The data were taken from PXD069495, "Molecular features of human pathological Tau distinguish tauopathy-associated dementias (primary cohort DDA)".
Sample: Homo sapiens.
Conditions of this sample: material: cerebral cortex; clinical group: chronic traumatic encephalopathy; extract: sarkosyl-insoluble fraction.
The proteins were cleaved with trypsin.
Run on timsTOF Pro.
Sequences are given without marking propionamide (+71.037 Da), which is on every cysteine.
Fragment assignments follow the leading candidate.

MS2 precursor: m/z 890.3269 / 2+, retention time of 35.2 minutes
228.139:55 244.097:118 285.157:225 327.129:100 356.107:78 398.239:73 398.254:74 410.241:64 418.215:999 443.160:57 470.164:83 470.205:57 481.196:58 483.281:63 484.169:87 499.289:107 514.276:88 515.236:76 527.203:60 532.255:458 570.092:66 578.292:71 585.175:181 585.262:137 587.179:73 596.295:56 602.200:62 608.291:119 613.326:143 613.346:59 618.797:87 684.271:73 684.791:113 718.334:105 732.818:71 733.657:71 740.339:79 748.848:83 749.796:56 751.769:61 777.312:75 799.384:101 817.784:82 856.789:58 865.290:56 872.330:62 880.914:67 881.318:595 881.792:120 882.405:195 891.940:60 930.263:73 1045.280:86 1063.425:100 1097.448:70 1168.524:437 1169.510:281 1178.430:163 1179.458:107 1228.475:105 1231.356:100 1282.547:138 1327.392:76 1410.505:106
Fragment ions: b_2 (244.10), b_3-NH3 (356.11), y_3 (418.22), y_4-NH3 (515.24), y_4 (532.26), b_5-NH3 (585.18), b_5 (602.20), y_5 (718.33), y_13-NH3++ (817.78), prec-H2O++ (881.32), b_8-NH3 (930.26), b_9-NH3 (1045.28), y_8 (1063.43), y_9 (1178.43), b_10-NH3 (1231.36)
Putative peptide: QDENDDDDDWNPCK
Certainty: very likely, 90%
Molecular formula: C70H98N20O33S
Precursor mass error: +3.7 ppm
From protein: Importin subunit beta-1 (KPNB1, Q14974)
Organism: Homo sapiens
Measured neutral mass: 1778.639 Da
Stretches of unproven order: Q1-D2, E3-D5, P12-K14